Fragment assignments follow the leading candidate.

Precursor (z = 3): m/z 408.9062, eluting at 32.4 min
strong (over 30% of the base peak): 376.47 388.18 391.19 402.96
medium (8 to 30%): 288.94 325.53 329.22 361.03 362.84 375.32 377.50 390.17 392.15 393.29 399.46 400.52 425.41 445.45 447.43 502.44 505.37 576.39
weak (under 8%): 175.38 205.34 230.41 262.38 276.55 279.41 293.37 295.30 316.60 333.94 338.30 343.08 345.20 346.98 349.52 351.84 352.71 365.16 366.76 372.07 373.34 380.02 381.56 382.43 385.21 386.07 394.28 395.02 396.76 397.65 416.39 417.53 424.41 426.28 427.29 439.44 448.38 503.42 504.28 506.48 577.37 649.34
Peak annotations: 376.47 (y1), 505.37 (y2), 576.39 (y3), 288.94 (y3^2), 391.19 (y5^2), 445.45 (b2), 502.44 (b3), 325.53 (b4^2), 361.03 (b5^2), 425.41 (b6^2), 402.96 (prec-18^3), 377.50 (y1 13C), 503.42 (b3 13C), 506.48 (y2 13C), 577.37 (y3 13C)
Top candidate: SK(+229.16)GM(+15.99)AEK(+229.16)
Confidence: very likely
Modified residues: a TMT 6/10/11-plex tag on K2, oxidation on M4 and a TMT 6/10/11-plex tag on K7 | Chemical formula: C46[13C]8H95N11[15N]2O16S | Calculated mass: 1223.6950 Da | Error: +1.5 ppm | Intensity explained: 49% | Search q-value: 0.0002 | Stretches of unproven order: S1-K2

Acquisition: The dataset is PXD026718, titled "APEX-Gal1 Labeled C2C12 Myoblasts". Sample: Mus musculus. Conditions of this sample: strain: C2C12; material: myoblast cells; treatment: APEX-galectin-1 proximity labeling; extract: streptavidin enrichment of biotinylated proteins. Cleaved with trypsin. The peptide ions were fragmented by CID; the mass spectrometer was Orbitrap Fusion. Fragments were measured at unit resolution, so match them within 0.5 m/z.